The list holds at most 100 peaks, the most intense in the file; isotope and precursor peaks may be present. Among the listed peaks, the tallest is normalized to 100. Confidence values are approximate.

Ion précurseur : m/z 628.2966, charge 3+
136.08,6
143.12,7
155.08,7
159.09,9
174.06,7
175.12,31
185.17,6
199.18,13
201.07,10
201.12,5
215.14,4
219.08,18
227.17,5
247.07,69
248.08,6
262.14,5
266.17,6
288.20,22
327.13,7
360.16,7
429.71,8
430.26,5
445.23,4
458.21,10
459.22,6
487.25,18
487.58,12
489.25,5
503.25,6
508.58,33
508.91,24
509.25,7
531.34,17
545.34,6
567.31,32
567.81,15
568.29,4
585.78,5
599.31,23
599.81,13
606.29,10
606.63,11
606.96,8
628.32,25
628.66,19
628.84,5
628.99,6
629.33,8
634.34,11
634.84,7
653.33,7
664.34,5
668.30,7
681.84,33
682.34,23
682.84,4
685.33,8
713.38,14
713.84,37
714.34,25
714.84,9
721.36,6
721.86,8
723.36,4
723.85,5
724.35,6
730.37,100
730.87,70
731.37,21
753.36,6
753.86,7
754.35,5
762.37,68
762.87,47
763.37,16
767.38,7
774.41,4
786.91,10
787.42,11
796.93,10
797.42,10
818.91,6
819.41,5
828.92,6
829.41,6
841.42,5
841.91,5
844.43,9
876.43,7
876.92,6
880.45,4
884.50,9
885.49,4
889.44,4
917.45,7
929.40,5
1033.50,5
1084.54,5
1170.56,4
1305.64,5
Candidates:
1) MDLPGGDAGLM[Oxidation]YDSLRR (99%)
Theoretical neutral mass: 1881.8713 Da
Mass error: -1.8 ppm
Intensity explained: 63%
Backbone bonds with an ion: 7 of 16
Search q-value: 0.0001
Source protein: Metallo-beta-lactamase domain-containing protein (FRAAL1967, Q0RPB6)
Position in protein: 172-188
Species: Frankia alni
Order not fixed by the main ion series: M1-D2, G6-D7, A8-D13, S14-R16
Peaks accounted for:
175.12 y1
531.34 y4
266.17 y4²⁺
599.31 y10²⁺
685.33 y12²⁺
713.84 y13²⁺
762.37 y14²⁺
508.58 y14³⁺
818.91 y15²⁺
247.07 b2
360.16 b3
567.31 y10-CH4SO²⁺
653.33 y12-CH4SO²⁺
681.84 y13-CH4SO²⁺
730.37 y14-CH4SO²⁺
753.36 y14-H2O²⁺
786.91 y15-CH4SO²⁺
219.08 a2
606.96 p-CH4SO³⁺
327.13 int. PGGD
136.08 immonium Y
248.08 b2+i
508.91 y14³⁺+i
509.25 y14³⁺+2i
567.81 y10-CH4SO²⁺+i
599.81 y10²⁺+i
682.34 y13-CH4SO²⁺+i
682.84 y13-CH4SO²⁺+2i
714.34 y13²⁺+i
714.84 y13²⁺+2i
730.87 y14-CH4SO²⁺+i
731.37 y14-CH4SO²⁺+2i
753.86 y14-H2O²⁺+i
762.87 y14²⁺+i
763.37 y14²⁺+2i
787.42 y15-CH4SO²⁺+i

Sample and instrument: This sample is of Frankia alni ACN14a origin. Conditions of this sample: strain: ACN14a. Digestion protease: trypsin. Spectra from Q Exactive.